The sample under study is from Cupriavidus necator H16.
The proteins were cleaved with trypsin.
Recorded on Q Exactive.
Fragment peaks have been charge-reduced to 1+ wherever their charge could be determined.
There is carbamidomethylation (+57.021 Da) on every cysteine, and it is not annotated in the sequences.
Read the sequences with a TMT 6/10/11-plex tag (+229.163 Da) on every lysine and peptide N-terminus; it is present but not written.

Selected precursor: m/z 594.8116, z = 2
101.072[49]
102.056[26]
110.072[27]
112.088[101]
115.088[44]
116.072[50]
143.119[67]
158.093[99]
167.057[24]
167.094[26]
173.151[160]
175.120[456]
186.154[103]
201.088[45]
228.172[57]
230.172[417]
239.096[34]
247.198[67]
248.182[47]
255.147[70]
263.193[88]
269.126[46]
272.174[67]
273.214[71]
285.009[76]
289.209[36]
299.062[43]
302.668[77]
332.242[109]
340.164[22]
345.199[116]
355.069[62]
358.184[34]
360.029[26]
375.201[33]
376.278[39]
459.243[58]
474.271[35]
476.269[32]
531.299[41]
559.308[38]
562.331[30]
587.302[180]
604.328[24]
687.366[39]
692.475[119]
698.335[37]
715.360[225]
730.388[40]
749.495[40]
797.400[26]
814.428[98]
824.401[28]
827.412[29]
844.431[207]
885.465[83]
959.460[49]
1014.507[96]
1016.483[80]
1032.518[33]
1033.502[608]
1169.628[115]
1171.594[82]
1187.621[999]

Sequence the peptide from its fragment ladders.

The precursor sits at m/z 594.8116 with charge 2+, so the neutral mass is 1187.609 Da.

From the C-terminus, the y series, with water plus one proton (19.018) as its origin:
y1 175.120: +156.102 = R
y3 375.201: +200.081 = a gap that fits A + E (order open)
y4 474.271: +99.070 = V
y6 730.388: +256.117 = a gap consistent with Q + Q
y7 844.431: +114.043 = N
Whole peptide (MH+) minus the last y ion: 344.18 = D with the terminal +229.16

b ladder, read from the N-terminal end, beginning with a proton (1.007):
b1 345.199: +344.192 = D with the terminal +229.16
b2 459.243: +114.044 = N
b3 587.302: +128.059 = Q
b4 715.360: +128.058 = Q
b5 814.428: +99.068 = V
b6 885.465: +71.037 = A
b7 1014.507: +129.042 = E
From the final b ion to the full peptide (MH+, water subtracted): 156.10 = R

DNQQVAER is the matched peptide, and its calculated mass is 1187.610 Da.

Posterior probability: 99%
Fragment matches:
  175.12 y1
  230.17 cleaved tag
  715.36 b4
  844.43 y7
  587.30 b3
  345.20 b1
  112.09 Imm-R-NH3
  158.09 y1-NH3
  814.43 b5
  1014.51 b7
  885.47 b6
  459.24 b2
  101.07 Imm-Q
  730.39 y6
  687.37 a4
  559.31 a3
  698.34 b4-NH3
  474.27 y4
  375.20 y3
  827.41 y7-NH3
  797.40 b5-NH3
  102.06 Imm-E